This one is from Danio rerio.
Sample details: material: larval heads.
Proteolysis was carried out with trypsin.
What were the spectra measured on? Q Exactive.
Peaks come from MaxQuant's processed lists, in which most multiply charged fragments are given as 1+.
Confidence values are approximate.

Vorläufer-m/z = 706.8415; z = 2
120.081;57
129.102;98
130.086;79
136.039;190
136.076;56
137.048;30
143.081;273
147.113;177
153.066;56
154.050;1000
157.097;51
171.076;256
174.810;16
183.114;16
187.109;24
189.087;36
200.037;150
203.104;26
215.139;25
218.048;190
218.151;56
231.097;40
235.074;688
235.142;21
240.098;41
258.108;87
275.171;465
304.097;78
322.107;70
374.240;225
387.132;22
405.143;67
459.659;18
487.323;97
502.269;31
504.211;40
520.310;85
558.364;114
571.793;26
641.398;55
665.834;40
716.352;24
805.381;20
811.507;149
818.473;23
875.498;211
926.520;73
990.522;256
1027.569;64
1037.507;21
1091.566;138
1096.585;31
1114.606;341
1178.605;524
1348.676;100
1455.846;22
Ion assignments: y1 +K = 147.11, y2 +A = 218.15, y3 +G = 275.17, y4 +V = 374.24, y5 +L = 487.32, y6 +A = 558.36, y8 +LM[+15.9949] = 818.47, y9 +G = 875.50, y10 +D = 990.52, y11 +T = 1091.57, y12 +S = 1178.61, b2 +SM[+15.9949] = 235.07, b3 +S = 322.11, y1-H2O = 129.10, y1-NH3 = 130.09, y7-CH4SO = 641.40, y9-CH4SO = 811.51, y12-CH4SO = 1114.61, b2-CH4SO = 171.08, b3-CH4SO = 258.11, b3-H2O = 304.10, b4-H2O = 405.14, int VG = 157.10, int ST = 189.09
Hits:
1) SM[+15.9949]STDGLM[+15.9949]ALVGAK (confidence 99%)
Modified residues: oxidation on M2 and oxidation on M8
Chemical formula: C57H101N15O22S2
Matched intensity: 61%
Cleavages seen: 11 of 13
Neutral mass: 1411.668 Da
Order not shown by the fragments: S1-M2, L7-M8